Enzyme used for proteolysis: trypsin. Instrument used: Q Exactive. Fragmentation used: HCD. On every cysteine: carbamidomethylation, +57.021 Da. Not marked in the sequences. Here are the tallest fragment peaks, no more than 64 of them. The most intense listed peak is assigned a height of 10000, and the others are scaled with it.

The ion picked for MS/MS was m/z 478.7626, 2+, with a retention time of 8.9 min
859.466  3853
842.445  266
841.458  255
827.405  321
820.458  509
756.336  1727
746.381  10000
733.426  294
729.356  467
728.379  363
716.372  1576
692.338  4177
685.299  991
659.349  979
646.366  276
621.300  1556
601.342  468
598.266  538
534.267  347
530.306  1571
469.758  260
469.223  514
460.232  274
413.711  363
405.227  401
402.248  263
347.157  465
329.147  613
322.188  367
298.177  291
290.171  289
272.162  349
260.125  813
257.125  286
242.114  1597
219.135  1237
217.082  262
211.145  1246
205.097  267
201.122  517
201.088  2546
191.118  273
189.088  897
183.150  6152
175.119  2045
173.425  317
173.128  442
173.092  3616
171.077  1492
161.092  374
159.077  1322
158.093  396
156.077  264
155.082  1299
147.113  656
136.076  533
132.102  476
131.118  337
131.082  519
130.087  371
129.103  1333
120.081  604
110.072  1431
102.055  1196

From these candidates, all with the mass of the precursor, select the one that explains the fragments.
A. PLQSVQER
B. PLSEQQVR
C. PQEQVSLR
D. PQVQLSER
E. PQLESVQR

B: PLSEQQVR.

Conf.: 0.99
Annotated peaks:
746.381: y6
183.150: a2
859.466: y7
175.119: y1
530.306: y4
211.145: b2
102.055: E immonium
659.349: y5
189.088: int(SE-CO)
729.356: y6-NH3
158.093: y1-NH3
298.177: b3
257.125: int(QQ)
842.445: y7-NH3
402.248: y3
217.082: int(SE)
469.758: prec-H2O 2+
841.458: y7-H2O